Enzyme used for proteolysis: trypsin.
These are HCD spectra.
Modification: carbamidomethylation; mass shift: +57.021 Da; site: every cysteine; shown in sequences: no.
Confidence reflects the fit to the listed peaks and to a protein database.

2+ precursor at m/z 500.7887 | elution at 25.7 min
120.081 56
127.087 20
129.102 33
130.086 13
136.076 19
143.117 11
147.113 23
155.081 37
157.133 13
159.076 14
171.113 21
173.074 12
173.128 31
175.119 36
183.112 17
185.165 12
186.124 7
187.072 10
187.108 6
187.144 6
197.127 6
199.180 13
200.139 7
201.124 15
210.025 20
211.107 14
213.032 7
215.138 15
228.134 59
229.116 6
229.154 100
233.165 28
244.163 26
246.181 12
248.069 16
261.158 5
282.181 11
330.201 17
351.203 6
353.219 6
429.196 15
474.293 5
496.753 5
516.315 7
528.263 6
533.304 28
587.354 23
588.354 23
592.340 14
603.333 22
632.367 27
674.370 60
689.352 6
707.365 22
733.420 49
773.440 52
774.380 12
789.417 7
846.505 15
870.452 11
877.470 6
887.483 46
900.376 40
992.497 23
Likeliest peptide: INVAEEVVK, probability 99%
Modifications: none
Calculated mass: 999.5601 Da
Bonds covered: 7 of 8
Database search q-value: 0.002
Cleavage: one end was not made by the enzyme
Residues whose order the peaks leave open: E6-V7
Peak assignments: 147.113 (y1); 246.181 (y2); 474.293 (y4); 603.333 (y5); 674.370 (y6); 773.440 (y7); 887.483 (y8); 228.134 (b2); 129.102 (y1-H2O); 130.086 (y1-NH3); 229.154 (y2-NH3); 870.452 (y8-NH3); 211.107 (b2-NH3); 200.139 (a2); 429.196 (int(VAEE))